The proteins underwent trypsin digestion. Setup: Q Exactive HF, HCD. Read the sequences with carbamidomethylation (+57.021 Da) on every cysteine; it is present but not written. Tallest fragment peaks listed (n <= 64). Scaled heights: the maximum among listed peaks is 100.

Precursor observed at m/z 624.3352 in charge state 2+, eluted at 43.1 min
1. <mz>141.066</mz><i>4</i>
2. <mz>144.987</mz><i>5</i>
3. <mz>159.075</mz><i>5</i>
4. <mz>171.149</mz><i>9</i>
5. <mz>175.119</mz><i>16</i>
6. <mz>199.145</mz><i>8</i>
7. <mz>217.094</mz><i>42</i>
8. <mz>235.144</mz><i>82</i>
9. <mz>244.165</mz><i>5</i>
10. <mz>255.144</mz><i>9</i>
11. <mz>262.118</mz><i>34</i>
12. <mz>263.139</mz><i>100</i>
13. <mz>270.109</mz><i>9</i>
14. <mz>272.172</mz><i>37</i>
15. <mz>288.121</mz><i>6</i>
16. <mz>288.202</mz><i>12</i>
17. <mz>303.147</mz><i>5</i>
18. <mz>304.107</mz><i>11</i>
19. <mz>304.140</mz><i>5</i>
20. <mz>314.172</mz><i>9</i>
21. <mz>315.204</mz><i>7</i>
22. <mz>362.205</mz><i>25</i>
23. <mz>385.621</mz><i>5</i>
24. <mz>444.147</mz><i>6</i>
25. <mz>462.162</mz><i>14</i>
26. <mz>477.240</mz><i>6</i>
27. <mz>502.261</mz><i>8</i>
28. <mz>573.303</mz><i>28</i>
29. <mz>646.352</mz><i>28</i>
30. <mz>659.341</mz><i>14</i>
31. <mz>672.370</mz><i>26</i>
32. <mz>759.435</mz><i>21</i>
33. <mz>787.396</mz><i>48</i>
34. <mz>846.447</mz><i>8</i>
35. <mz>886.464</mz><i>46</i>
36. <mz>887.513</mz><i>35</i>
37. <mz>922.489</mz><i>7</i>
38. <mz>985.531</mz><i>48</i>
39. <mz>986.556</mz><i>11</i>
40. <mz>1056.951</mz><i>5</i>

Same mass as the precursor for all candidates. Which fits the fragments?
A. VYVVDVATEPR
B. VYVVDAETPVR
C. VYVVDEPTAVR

Candidate A, VYVVDVATEPR.

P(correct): 99%
Marked peaks:
175.119,y1 +R
272.172,y2 +P
502.261,y4 +TE
573.303,y5 +A
672.370,y6 +V
787.396,y7 +D
886.464,y8 +V
985.531,y9 +V
263.139,b2 +VY
362.205,b3 +V
255.144,y2-NH3
235.144,a2
171.149,int(VV-CO)
199.145,int(VV)
314.172,int(VVD)